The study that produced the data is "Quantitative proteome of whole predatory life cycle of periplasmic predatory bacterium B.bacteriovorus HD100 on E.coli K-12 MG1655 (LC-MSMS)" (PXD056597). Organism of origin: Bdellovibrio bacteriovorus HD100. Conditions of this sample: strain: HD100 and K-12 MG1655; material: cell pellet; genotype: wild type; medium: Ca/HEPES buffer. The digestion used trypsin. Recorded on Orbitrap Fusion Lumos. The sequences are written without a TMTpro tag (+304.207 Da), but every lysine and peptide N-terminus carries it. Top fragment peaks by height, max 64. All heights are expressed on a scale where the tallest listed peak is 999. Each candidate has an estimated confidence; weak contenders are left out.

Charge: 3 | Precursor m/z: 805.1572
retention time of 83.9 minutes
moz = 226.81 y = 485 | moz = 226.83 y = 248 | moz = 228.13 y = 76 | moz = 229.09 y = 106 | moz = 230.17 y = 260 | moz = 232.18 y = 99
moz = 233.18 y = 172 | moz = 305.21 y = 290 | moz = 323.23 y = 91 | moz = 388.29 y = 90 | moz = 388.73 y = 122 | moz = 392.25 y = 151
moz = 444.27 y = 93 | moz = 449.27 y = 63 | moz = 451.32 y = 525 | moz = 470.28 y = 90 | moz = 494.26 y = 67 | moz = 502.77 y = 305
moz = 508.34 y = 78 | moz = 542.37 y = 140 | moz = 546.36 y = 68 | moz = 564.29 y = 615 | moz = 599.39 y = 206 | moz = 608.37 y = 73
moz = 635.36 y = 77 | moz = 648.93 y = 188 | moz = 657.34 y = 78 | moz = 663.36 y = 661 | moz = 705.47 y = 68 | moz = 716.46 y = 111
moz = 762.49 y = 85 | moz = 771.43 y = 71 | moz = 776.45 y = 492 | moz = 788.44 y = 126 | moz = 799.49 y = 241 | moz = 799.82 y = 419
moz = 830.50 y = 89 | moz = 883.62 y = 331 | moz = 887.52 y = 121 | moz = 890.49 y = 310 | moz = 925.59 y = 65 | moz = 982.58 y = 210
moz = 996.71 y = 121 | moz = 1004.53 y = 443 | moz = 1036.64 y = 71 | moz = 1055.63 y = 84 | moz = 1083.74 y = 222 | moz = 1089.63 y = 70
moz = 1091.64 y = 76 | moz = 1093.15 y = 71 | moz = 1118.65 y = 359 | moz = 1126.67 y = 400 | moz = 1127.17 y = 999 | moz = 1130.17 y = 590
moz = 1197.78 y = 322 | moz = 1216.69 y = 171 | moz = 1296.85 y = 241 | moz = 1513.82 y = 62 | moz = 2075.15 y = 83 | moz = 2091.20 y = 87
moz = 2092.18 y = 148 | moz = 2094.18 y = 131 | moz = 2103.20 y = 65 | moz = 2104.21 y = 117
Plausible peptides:
- SGDVLNNIVNSIKK (prob. 0.99)
Calculated mass: 2412.4522 Da | Precursor mass error: -1.0 ppm | Explained intensity: 51% | Cleavages seen: 13 of 13 | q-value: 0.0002 | Order not fixed by the main ion series: none
Peak assignments: 663.36: b4, 564.29: b3, 451.32: y1, 776.45: b5, 1004.53: b7, 799.82: precursor-NH3+++ 13C, 883.62: y2, 1197.78: y5, 890.49: b6, 305.21: cleaved tag, 799.49: precursor-NH3+++, 1296.85: y6, 1083.74: y4, 599.39: y5++, 648.93: y6++, 1216.69: b9, 392.25: b1, 542.37: y4++, 996.71: y3, 229.09: NN internal, 762.49: y8++, 635.36: a4, 228.13: LN internal, 705.47: y7++, 925.59: y11++, 449.27: b2, 1513.82: b12-NH3